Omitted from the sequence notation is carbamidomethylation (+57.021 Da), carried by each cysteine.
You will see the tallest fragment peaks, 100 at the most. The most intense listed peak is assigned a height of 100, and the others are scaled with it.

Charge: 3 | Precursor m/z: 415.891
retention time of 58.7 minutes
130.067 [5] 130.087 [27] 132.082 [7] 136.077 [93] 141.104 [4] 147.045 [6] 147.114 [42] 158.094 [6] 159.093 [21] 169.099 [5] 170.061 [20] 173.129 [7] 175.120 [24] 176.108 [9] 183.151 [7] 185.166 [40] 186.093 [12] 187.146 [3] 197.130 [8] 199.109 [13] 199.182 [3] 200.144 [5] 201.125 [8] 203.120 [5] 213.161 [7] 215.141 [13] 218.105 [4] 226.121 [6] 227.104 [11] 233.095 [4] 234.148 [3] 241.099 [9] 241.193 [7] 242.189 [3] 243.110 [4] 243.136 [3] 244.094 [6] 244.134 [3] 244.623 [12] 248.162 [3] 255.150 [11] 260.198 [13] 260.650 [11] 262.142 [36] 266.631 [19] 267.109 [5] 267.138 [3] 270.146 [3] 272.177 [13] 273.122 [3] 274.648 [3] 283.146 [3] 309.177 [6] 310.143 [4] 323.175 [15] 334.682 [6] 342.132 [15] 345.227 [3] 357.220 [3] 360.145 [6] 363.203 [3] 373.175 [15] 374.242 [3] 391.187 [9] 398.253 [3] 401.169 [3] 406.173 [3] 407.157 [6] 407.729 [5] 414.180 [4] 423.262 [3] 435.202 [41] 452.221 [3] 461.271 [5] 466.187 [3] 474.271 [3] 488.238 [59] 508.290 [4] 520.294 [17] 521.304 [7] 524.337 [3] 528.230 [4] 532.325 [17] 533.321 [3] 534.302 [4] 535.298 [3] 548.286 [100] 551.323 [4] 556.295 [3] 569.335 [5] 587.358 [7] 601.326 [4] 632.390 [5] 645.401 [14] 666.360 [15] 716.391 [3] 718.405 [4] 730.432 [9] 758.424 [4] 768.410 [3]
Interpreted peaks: 147.114 is y1 +K, 262.142 is y2 +D, 391.187 is y3 +E, 488.238 is y4 +P, 244.623 is y4^2, 601.326 is y5 +L, 435.202 is b3 +YRD, 218.105 is b3^2, 548.286 is b4 +L, 274.648 is b4^2, 323.175 is b5^2 +P, 758.424 is b6 +L, 130.087 is y1-NH3, 244.134 is y2-H2O, 373.175 is y3-H2O, 520.294 is a4, 730.432 is a6, 199.109 is PE-CO internal, 227.104 is PE internal, 342.132 is PED internal, 136.077 is immonium Y
Candidate sequences:
* YRDLPLPEDK, 99%
Mods: none
Chemical formula: C56H88N14O18
Bonds covered: 7 of 9
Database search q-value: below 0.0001
Observed mass: 1244.651 Da
Residues the ladder does not order: Y1-D3

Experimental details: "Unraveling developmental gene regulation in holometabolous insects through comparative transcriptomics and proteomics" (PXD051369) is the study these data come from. The sample was sourced from Bombyx mori. The sample: material: whole animal; time: egg, freshly laid (white); stage: egg. Protease for the digest: trypsin. These are HCD spectra acquired on Orbitrap Exploris 480.